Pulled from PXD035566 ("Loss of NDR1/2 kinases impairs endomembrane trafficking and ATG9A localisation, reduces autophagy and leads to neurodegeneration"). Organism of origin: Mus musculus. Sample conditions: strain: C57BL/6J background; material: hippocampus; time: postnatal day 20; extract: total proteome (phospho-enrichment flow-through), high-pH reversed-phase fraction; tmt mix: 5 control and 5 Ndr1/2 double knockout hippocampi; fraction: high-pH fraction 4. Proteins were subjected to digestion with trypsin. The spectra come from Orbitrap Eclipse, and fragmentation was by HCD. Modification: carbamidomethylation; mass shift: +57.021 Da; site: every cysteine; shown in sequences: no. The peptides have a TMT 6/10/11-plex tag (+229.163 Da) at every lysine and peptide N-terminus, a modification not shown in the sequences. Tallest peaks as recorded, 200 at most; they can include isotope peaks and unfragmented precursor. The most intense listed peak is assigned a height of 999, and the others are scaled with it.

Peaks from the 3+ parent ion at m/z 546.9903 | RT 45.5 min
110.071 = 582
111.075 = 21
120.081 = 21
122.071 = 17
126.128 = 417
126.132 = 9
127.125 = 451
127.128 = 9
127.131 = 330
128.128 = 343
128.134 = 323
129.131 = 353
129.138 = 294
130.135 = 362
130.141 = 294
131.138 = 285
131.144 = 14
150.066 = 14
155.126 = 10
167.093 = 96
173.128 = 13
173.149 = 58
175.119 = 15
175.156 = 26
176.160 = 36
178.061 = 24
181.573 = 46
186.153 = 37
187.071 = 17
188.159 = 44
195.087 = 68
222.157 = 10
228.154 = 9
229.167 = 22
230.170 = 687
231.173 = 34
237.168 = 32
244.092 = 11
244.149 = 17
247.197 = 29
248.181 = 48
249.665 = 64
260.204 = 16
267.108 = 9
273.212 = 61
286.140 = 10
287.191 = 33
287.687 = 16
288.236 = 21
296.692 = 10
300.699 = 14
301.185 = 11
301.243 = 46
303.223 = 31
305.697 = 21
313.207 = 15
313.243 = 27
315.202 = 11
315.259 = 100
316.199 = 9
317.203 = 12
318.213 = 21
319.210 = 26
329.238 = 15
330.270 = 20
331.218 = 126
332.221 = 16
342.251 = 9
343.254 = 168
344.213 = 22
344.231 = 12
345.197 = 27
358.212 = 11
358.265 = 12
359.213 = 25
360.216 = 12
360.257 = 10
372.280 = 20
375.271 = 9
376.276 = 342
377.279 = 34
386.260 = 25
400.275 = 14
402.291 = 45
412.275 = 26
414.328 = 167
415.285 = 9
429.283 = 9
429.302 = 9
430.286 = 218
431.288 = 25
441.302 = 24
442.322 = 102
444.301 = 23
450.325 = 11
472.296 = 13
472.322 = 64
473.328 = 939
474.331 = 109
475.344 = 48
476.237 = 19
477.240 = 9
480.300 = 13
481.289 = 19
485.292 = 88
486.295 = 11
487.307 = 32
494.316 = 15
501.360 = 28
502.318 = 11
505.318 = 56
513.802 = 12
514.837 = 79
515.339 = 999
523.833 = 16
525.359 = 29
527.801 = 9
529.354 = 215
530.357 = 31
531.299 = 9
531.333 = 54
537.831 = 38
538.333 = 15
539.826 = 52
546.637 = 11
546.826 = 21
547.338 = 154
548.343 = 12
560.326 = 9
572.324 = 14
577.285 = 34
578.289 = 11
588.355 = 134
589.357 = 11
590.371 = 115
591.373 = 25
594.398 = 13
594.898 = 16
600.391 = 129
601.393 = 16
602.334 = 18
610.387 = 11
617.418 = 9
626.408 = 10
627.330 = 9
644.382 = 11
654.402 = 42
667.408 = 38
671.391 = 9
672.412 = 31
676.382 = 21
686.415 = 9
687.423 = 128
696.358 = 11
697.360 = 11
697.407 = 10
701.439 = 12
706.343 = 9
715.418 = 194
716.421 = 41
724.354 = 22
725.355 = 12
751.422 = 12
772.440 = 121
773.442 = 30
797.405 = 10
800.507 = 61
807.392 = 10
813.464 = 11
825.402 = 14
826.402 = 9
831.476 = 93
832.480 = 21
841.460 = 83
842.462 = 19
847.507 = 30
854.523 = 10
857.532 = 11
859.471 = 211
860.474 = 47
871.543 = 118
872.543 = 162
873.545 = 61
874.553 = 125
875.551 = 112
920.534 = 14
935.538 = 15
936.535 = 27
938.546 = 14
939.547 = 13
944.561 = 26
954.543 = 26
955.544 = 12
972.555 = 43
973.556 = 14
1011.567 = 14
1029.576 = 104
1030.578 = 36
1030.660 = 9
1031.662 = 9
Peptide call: TVVADGSLGHPK
Confidence in the match: 0.99
Modifications: only the fixed ones
Monoisotopic mass: 1637.9507 Da
Error: -1.0 ppm
Intensity explained: 63%
Protein match: Isoform 7 of PALM2-AKAP2 fusion protein (Pakap, O54931-7)
Residues: 219-230
Species: Mus musculus
Neutral mass: 1637.949 Da
Order not shown by the fragments: none
Matched peaks:
  110.071 Imm-H
  111.075 Imm-H 13C
  126.128 reporter ion
  126.132 reporter ion
  127.125 reporter ion
  127.128 reporter ion
  127.131 reporter ion
  128.128 reporter ion
  128.134 reporter ion
  129.131 reporter ion
  129.138 reporter ion
  130.135 reporter ion
  130.141 reporter ion
  131.138 reporter ion
  131.144 reporter ion
  167.093 int GH-CO
  187.071 int AD
  195.087 int GH
  230.170 intact tag
  231.173 intact tag 13C
  237.168 y_2++
  244.092 int ADG
  286.140 int VAD
  303.223 a_1
  305.697 y_3++
  331.218 b_1
  332.221 b_1 13C
  358.265 y_1-H2O
  376.276 y_1
  377.279 y_1 13C
  402.291 a_2
  412.275 b_2-H2O
  430.286 b_2
  431.288 b_2 13C
  473.328 y_2
  474.331 y_2 13C
  501.360 a_3
  529.354 b_3
  530.357 b_3 13C
  600.391 b_4
  601.393 b_4 13C
  610.387 y_3
  667.408 y_4
  687.423 a_5
  697.407 b_5-H2O
  715.418 b_5
  716.421 b_5 13C
  772.440 b_6
  773.442 b_6 13C
  831.476 a_7
  832.480 a_7 13C
  841.460 b_7-H2O
  842.462 b_7-H2O 13C
  859.471 b_7
  860.474 b_7 13C
  944.561 a_8
  954.543 b_8-H2O
  955.544 b_8-H2O 13C
  972.555 b_8
  973.556 b_8 13C
  1011.567 b_9-H2O
  1029.576 b_9
  1030.578 b_9 13C